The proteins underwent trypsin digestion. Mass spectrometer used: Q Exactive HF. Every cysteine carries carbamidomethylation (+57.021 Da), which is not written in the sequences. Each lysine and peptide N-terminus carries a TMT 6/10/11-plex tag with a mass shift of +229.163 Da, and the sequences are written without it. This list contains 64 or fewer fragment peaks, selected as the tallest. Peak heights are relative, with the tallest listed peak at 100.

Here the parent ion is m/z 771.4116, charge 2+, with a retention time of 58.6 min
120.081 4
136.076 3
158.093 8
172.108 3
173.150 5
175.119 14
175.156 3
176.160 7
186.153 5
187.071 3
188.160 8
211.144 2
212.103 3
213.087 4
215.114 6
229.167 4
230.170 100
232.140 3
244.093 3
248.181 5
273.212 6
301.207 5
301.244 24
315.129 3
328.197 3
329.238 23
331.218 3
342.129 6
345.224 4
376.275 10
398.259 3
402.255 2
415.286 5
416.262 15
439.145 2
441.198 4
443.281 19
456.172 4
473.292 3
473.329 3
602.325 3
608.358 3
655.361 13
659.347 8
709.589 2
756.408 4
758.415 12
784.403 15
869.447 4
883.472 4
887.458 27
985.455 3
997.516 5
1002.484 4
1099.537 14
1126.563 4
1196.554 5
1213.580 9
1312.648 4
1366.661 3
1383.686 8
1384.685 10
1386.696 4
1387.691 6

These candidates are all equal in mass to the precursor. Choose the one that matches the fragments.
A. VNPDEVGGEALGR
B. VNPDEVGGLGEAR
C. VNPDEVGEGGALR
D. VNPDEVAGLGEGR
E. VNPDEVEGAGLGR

Which one? A, VNPDEVGGEALGR.

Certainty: high, 99%
Labelled peaks:
| m/z | ion |
|---|---|
| 158.093 | y1-NH3 |
| 175.119 | y1 |
| 187.071 | internal-GE |
| 212.103 | internal-NP |
| 213.087 | internal-PD |
| 215.114 | y2-NH3 |
| 230.170 | tag ion |
| 232.140 | y2 |
| 244.093 | internal-GGE |
| 301.244 | a1 |
| 315.129 | internal-GGEA |
| 328.197 | y3-NH3 |
| 329.238 | b1 |
| 342.129 | internal-PDE |
| 345.224 | y3 |
| 415.286 | a2 |
| 416.262 | y4 |
| 441.198 | internal-PDEV |
| 443.281 | b2 |
| 456.172 | internal-NPDE |
| 602.325 | y6 |
| 655.361 | b4 |
| 659.347 | y7 |
| 756.408 | a5 |
| 758.415 | y8 |
| 784.403 | b5 |
| 869.447 | y9-H2O |
| 883.472 | b6 |
| 887.458 | y9 |
| 985.455 | y10-NH3 |
| 997.516 | b8 |
| 1002.484 | y10 |
| 1099.537 | y11 |
| 1126.563 | b9 |
| 1196.554 | y12-NH3 |
| 1213.580 | y12 |